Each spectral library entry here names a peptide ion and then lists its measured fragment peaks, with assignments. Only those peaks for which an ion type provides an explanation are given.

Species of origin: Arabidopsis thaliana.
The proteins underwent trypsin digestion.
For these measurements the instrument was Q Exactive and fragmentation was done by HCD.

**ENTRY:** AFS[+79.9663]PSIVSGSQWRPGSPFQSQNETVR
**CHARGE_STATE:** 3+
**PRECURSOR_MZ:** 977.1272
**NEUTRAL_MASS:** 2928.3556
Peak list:
1124.0493:100 y20 2+,1074.5154:91 y19 2+,1272.6340:46 y23 2+,944.4678:29 precursor-H3PO4 3+
1030.9991:28 y18 2+,1180.5929:28 y21 2+,386.1112:23 b3,1224.6118:20 y22 2+ isotope
684.3716:13 b7-H3PO4,288.1346:13 b3-H3PO4,848.7604:12 y23 3+,1224.1095:11 y22 2+
585.3040:11 b6-H3PO4,723.8532:9 y13 2+,801.9036:9 y14 2+,971.1279:9 precursor-H2O 3+
219.1130:9 b2,894.9451:9 y15 2+,552.1859:8 b5-H2O,1446.7000:8 y13
1002.4853:7 y17 2+,1115.5389:7 y20-NH3 2+,959.4750:6 y16 2+ isotope,1307.1458:6 y24-H3PO4 2+
1205.5952:5 y10,833.4143:5 y7,603.3016:5 y10 2+,904.4242:5 y24 3+
958.9715:4 y16 2+,665.2642:4 b6-H2O,385.1862:4 b4-H3PO4,1065.5072:4 y19-H2O 2+
1013.4283:4 b10,1115.0453:3 y20-H2O 2+
Posterior probability: 99%

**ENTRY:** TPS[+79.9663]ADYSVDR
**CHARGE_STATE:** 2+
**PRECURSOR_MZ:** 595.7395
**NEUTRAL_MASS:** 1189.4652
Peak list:
545.2162:100 y9 2+,894.3948:59 y8-H3PO4,546.7515:57 precursor-H3PO4 2+,199.1079:53 b2
639.3092:42 y5,754.3355:33 y6,175.1190:30 y1,496.2276:30 y9-H3PO4 2+
447.7019:26 y8-H3PO4 2+,825.3732:24 y7,171.1129:22 a2,476.2468:21 y4
992.3736:16 y8,586.7354:14 precursor-H2O 2+,552.1694:10 b5,268.1300:9 b3-H3PO4
339.1659:8 b4-H3PO4,136.0760:7 immonium Y,536.2094:6 y9-H2O 2+,290.1465:6 y2
273.1194:4 y2-NH3,366.1066:4 b3
Posterior probability: 99%

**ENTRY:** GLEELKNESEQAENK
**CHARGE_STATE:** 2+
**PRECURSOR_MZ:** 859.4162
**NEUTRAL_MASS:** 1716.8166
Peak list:
1048.4540:100 y9,1176.5493:82 y10,850.9056:76 precursor-NH3 2+,261.1558:65 y2
429.1977:58 b4,805.3691:44 y7,171.1128:43 b2,542.2815:35 b5
300.1555:32 b3,259.0924:31 EE internal,1457.6744:30 b13,461.2350:29 y4
645.3204:29 y11 2+,774.3662:28 y13 2+,1289.6354:28 y11,934.4115:26 y8
850.4144:24 precursor-H2O 2+,390.1982:24 y3,589.2939:23 y5,913.4622:22 b8
514.2869:21 a5,709.8445:20 y12 2+,372.1838:16 y3-H2O,1129.5410:16 b10
244.1289:16 y2-NH3,1257.5942:16 b11,777.3628:16 b14-H2O 2+,588.7779:15 y10 2+
1418.6821:15 y12,1572.7139:14 b14 isotope,1031.4291:14 y9-NH3,784.4216:14 b7
1328.6273:13 b12,1159.5228:12 y10-NH3,718.3360:10 y6,916.4028:10 y8-H2O
242.1864:9 LK internal,1000.4988:9 b9,765.3569:9 y13-H2O 2+,401.2034:9 a4
1571.7131:8 b14
Posterior probability: 99%

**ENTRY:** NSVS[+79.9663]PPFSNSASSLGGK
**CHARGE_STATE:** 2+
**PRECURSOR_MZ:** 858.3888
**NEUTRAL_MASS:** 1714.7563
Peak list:
809.3976:100 precursor-H3PO4 2+,624.8152:51 y13 2+,1248.6235:47 y13,1151.5715:41 y12
708.8658:25 y15-H3PO4 2+,370.1729:22 b4-H3PO4,261.1558:19 y3,659.3257:19 y14-H3PO4 2+
907.4506:15 y10,1415.6252:13 y14,202.0824:13 b2,820.4169:13 y9
301.1505:8 b3,1455.6041:8 b14,468.1482:8 b4,1357.6326:8 b14-H3PO4
283.1406:8 b3-H2O,461.2729:8 y5,548.3052:7 y6
Posterior probability: 99%

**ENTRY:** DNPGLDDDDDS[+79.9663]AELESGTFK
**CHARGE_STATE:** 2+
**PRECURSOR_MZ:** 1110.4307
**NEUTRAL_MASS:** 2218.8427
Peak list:
995.8946:100 y18 2+,946.9044:40 y18-H3PO4 2+,539.2822:25 y5,383.1920:17 PGLD internal
1723.6188:14 y15,384.1521:14 b4,668.3219:13 y6,781.4079:12 y7
230.0773:10 b2,986.8960:10 y18-H2O 2+,497.2345:9 b5,1625.6460:8 y15-H3PO4
981.4888:8 y9,1101.4299:8 precursor-H2O 2+,1061.4448:8 precursor-H3PO4 2+,498.2210:7 PGLDD internal
367.1248:7 b4-NH3,910.4560:7 y8,1052.9247:7 y19 2+,1493.5765:7 y13
613.2479:7 PGLDDD internal,1050.5145:6 y10-H3PO4,452.2507:6 y4,480.2098:5 b5-NH3
155.0820:5 PG internal,1148.4839:5 y10,1165.5446:5 y11-H3PO4,268.1653:5 PGL internal
Posterior probability: 99%